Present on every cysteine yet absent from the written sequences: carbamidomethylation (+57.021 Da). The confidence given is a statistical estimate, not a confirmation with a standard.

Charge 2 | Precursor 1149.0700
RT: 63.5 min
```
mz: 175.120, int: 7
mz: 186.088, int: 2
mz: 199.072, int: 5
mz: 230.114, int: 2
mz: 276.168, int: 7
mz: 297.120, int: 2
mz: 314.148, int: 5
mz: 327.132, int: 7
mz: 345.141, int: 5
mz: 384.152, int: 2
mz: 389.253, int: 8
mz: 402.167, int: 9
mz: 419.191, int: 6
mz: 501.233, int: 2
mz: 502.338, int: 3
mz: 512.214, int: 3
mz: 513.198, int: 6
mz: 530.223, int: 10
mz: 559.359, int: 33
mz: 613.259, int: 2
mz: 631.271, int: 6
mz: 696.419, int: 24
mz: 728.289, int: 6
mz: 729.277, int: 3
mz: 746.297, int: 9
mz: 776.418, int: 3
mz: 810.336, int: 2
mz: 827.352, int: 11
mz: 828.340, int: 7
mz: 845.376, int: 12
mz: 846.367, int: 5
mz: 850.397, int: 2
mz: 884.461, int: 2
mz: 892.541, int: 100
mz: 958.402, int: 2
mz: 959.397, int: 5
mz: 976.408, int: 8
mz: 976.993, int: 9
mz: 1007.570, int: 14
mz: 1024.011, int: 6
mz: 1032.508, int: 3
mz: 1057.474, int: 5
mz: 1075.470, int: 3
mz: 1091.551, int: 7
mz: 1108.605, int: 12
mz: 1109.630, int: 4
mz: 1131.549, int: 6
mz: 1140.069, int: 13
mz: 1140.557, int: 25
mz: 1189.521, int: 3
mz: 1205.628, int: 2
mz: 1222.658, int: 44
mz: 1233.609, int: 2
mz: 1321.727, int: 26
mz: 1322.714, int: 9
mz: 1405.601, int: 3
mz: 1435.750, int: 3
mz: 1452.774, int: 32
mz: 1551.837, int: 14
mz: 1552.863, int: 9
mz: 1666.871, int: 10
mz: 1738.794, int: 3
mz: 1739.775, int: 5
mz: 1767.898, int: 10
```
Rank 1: DTQGQTDVMVNTDPVHGLLTR (high)
Mods: none
Formula: C95H157N29O35S
Calculated monoisotopic mass: 2296.1118 Da
Precursor mass error: +6.0 ppm
Explained intensity: 90%
Bond coverage: 18 of 20
Protein match: KN motif and ankyrin repeat domain-containing protein 4 (KANK4, Q5T7N3)
Position in protein: 405-425
Order not shown by the fragments: T2-Q3, P14-V15
Marked peaks:
y(1) 175.12
y(2) 276.17
y(3) 389.25
y(4) 502.34
y(5) 559.36
y(6) 696.42
y(8) 892.54
y(9) 1007.57
y(10) 1108.61
y(11) 1222.66
y(12) 1321.73
y(13) 1452.77
y(14) 1551.84
y(14)++ 776.42
y(15) 1666.87
y(16) 1767.90
y(16)++ 884.46
y(18)++ 976.99
y(20)++ 1091.55
b(3) 345.14
b(4) 402.17
b(5) 530.22
b(6) 631.27
b(7) 746.30
b(8) 845.38
b(9) 976.41
b(10) 1075.47
b(11) 1189.52
b(13) 1405.60
b(16) 1738.79
y(11)-NH3 1205.63
y(13)-NH3 1435.75
y(19)-NH3++ 1032.51
b(2)-H2O 199.07
b(3)-H2O 327.13
b(4)-H2O 384.15
b(5)-H2O 512.21
b(5)-NH3 513.20
b(6)-H2O 613.26
b(7)-H2O 728.29
b(7)-NH3 729.28
b(8)-H2O 827.35
b(8)-NH3 828.34
b(9)-H2O 958.40
b(9)-NH3 959.40
b(10)-H2O 1057.47
prec-H2O++ 1140.07
prec-NH3++ 1140.56
QG internal 186.09
TQ internal 230.11
QGQ internal 314.15

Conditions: Derived from Homo sapiens. The peptides result from digestion with trypsin. Precursor fragmentation: HCD.